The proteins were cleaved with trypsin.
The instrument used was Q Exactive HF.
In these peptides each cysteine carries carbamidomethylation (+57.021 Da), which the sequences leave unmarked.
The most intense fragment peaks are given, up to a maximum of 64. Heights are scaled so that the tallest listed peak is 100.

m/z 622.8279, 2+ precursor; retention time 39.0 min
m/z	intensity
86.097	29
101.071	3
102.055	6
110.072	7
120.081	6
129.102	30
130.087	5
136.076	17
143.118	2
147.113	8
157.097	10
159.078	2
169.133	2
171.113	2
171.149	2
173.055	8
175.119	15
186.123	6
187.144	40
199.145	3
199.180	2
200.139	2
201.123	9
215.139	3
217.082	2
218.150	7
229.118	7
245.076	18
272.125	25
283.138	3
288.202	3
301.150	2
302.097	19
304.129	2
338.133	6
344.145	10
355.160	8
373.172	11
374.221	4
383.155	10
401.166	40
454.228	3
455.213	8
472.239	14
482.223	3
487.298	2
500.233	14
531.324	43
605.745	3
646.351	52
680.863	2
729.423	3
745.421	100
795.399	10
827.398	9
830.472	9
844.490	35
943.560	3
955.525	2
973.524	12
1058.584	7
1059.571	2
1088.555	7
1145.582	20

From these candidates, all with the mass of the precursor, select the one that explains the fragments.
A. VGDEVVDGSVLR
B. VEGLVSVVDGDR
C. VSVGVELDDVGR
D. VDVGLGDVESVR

Answer: A
b and y ions matched in the spectrum: 13 for A, 4 for B, 2 for C and 2 for D.

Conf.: 0.99
Assignments: 175.119 -> y1, 288.202 -> y2, 531.324 -> y5, 646.351 -> y6, 745.421 -> y7, 844.490 -> y8, 973.524 -> y9, 1088.555 -> y10, 1145.582 -> y11, 157.097 -> b2, 272.125 -> b3, 401.166 -> b4, 500.233 -> b5, 955.525 -> y9-H2O, 383.155 -> b4-H2O, 482.223 -> b5-H2O, 129.102 -> a2, 373.172 -> a4, 472.239 -> a5, 171.149 -> internal-VV-CO, 173.055 -> internal-GD, 199.145 -> internal-VV, 201.123 -> internal-EV-CO, 217.082 -> internal-DE-CO, 229.118 -> internal-EV, 245.076 -> internal-DE, 302.097 -> internal-GDE, 344.145 -> internal-DEV, 86.097 -> Imm-L/I, 102.055 -> Imm-E